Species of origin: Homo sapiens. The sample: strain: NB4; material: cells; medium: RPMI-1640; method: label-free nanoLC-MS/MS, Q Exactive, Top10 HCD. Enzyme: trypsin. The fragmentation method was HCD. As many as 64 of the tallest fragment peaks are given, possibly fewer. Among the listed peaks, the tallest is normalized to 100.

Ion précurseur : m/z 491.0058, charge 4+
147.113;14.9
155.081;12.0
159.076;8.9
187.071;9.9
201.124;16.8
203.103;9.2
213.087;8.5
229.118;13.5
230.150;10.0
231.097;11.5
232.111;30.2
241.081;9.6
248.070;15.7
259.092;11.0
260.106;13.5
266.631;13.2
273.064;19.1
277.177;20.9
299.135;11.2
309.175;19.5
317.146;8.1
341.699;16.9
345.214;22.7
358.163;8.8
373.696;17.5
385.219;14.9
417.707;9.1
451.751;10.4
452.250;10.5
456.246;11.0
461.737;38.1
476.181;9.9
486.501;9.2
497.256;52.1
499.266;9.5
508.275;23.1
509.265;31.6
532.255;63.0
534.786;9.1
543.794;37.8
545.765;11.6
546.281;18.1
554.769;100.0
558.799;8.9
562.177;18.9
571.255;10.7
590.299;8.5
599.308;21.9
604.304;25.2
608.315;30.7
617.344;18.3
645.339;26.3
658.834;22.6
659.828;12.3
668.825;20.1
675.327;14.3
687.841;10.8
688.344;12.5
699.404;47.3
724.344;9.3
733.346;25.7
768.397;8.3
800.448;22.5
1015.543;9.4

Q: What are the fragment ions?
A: 147.113: y1 +K, 345.214: y3 +PT, 699.404: y6 +PKE, 800.448: y7 +T, 1015.543: y9 +SQ, 508.275: y9^2+, 543.794: y10^2+ +A, 608.315: y11^2+ +E, 658.834: y12^2+ +T, 385.219: b3 +IRD, 532.255: b4 +M(ox), 266.631: b4^2+, 645.339: b5 +I, 373.696: b6^2+ +T, 230.150: y2-18, 456.246: y4-18, 229.118: y4-17^2+, 499.266: y9-18^2+, 534.786: y10-18^2+, 599.308: y11-18^2+, 617.344: a5, 486.501: prec-18^4+, 299.135: SQT-18 internal, 317.146: SQT internal, 452.250: PKEP internal

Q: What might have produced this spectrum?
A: IRDM(ox)ITEASQTPKEPTK
Probability correct: 99%
Runners-up: n/a

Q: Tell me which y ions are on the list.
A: y1, y3, y6, y7, y9, y10, y11 and y12.

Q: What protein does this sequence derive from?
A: Large ribosomal subunit protein mL62 (MRPL58, Q14197), residues 154 to 170.